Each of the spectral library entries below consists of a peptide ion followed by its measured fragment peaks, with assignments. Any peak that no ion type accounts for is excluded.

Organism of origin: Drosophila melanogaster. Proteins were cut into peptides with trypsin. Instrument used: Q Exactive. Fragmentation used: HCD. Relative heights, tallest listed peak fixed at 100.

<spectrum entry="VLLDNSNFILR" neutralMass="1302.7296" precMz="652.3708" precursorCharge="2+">
<Mz>120.081 175.119 185.165 213.160 288.203 749.429 863.473 978.500 1091.584</Mz>
<intensity>100 13 45 29 8 9 21 30 32</intensity>
<label>"imm(F)" "y1" "a2" "b2" "y2" "y6" "y7" "y8" "y9"</label>
</spectrum>
ID confidence: 99%

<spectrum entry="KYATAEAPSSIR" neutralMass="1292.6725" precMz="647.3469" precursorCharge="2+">
<Mz>101.108 136.076 175.119 559.318 630.357 759.403 830.439 931.484 988.470 1002.521 1165.585</Mz>
<intensity>16 43 62 35 39 32 37 57 26 100 55</intensity>
<label>"a1" "imm(Y)" "y1" "y5" "y6" "y7" "y8" "y9" "b10-H2O" "y10" "y11"</label>
</spectrum>
ID confidence: 90%

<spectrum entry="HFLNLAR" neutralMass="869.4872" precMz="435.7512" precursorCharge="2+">
<Mz>110.071 120.081 158.092 175.119 228.134 233.165 257.139 261.157 285.134 375.201 380.207 473.285 586.366 733.434</Mz>
<intensity>100 80 8 42 8 36 23 9 16 5 6 7 26 28</intensity>
<label>"imm(H)" "imm(F)" "y1-NH3" "y1" "internal LN" "internal FL-CO" "a2" "internal FL" "b2" "internal FLN" "b3-H2O" "y4" "y5" "y6"</label>
</spectrum>
ID confidence: 99%

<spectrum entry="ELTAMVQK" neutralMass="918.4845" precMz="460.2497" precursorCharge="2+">
<Mz>101.071 102.055 104.053 129.102 130.086 145.097 147.113 173.092 203.085 215.139 225.123 228.134 243.134 257.160 258.144 275.171 304.132 326.170 359.173 374.239 397.208 403.202 505.280 576.316 677.364</Mz>
<intensity>16 19 14 40 20 24 36 22 11 100 20 21 9 32 52 37 25 25 7 39 21 8 53 36 43</intensity>
<label>"imm(Q)" "a1" "imm(M)" "y1-H2O" "y1-NH3" "internal TA-CO" "y1" "internal TA" "internal AM" "a2" "b2-H2O" "internal VQ" "b2" "y2-H2O" "y2-NH3" "y2" "internal TAM" "b3-H2O" "internal MVQ" "y3" "b4-H2O" "internal TAMV" "y4" "y5" "y6"</label>
</spectrum>
ID confidence: 99%